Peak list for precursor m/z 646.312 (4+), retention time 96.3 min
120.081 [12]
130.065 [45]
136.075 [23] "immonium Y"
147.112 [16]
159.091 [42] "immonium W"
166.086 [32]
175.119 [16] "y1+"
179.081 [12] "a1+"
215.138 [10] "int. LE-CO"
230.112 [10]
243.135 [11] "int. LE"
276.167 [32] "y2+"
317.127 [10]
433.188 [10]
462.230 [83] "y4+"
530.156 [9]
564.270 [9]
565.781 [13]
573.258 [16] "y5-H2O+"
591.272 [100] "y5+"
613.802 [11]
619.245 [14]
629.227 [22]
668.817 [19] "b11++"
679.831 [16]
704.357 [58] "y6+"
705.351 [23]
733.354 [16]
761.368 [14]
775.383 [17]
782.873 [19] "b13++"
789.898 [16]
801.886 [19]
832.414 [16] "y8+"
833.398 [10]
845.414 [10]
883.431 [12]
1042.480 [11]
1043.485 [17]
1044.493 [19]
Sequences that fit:
1) [Carbamyl]-YPALHKPENQDIDWGALEGETR, 35%

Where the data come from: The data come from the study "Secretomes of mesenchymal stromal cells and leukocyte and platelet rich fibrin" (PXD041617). The analysed material came from Homo sapiens. Recorded for this sample: material: L-PRF conditioned medium; extract: conditioned medium, 3 kDa ultrafiltration. The digesting enzyme was trypsin. Spectra from LTQ Orbitrap Elite, fragmentation method HCD.